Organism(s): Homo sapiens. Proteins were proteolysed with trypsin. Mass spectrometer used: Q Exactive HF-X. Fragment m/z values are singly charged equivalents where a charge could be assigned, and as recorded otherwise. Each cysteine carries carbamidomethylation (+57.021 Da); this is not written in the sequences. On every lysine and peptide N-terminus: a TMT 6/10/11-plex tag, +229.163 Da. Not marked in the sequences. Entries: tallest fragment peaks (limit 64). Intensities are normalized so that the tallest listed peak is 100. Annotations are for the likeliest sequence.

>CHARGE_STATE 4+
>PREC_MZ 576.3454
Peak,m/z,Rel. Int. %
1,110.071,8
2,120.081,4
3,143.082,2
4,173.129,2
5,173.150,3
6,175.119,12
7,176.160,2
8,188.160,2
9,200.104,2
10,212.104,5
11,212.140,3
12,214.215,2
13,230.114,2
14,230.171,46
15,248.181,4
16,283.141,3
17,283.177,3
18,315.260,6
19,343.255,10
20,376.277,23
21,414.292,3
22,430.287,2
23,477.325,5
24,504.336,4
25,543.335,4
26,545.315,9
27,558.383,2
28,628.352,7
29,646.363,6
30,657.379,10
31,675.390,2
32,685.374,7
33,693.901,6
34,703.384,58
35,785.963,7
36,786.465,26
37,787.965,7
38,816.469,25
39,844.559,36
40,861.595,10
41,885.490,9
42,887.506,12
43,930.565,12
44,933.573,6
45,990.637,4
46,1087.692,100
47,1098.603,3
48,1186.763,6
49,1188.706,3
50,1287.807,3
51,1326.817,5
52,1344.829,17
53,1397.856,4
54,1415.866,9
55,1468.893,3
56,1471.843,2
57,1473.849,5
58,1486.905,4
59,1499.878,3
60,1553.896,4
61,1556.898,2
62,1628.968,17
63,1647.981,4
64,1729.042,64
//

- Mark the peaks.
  {"376.28": "y1", "504.34": "y2", "861.60": "y3", "990.64": "y4", "1087.69": "y5", "1186.76": "y6", "1287.81": "y7", "1344.83": "y8", "1415.87": "y9", "1486.91": "y10", "343.26": "b1", "430.29": "b2", "545.32": "b3", "646.36": "b4", "703.38": "b5", "816.47": "b6", "887.51": "b7", "1326.82": "y8-H2O", "1397.86": "y9-H2O", "1468.89": "y10-H2O", "628.35": "b4-H2O", "685.37": "b5-H2O", "1098.60": "b10-H2O", "315.26": "a1", "675.39": "a5", "143.08": "internal AA", "200.10": "internal AAG", "212.10": "internal AGT-H2O", "230.11": "internal AGT", "230.17": "whole tag"}

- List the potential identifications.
  #1 ISDTGLAAGTVPEKQK (very strong)

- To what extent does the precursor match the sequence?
  The calculated value is m/z 576.3451, and the resulting error is +0.5 ppm.